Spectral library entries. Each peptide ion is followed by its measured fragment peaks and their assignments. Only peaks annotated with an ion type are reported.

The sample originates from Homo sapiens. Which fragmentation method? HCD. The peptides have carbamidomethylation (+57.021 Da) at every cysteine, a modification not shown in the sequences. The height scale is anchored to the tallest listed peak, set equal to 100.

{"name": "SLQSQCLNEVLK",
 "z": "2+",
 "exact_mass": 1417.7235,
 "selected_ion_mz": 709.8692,
 "mz": [101.0714, 129.1024, 130.0864, 147.1129, 173.1286, 198.0876, 201.1234, 214.1549, 216.0978, 242.1497, 260.1969, 329.1821, 344.1572, 359.2652, 398.2031, 416.2135, 488.3086, 600.8054, 602.3569, 715.4367, 875.4651, 986.4972, 1003.5239, 1090.5564, 1201.5927, 1218.6124],
 "height": [75, 12, 10, 29, 100, 7, 38, 7, 14, 8, 24, 15, 7, 10, 6, 6, 10, 33, 23, 17, 41, 9, 18, 66, 13, 16],
 "ion": ["immonium Q", "y1-H2O", "y1-NH3", "y1", "a2", "internal-QS-H2O", "b2", "internal-LQ-CO", "internal-QS", "internal-LQ", "y2", "b3", "internal-QSQ", "y3", "b4-H2O", "b4", "y4", "y10-H2O++", "y5", "y6", "y7", "y8-NH3", "y8", "y9", "y10-NH3", "y10"]}
Posterior probability: 0.99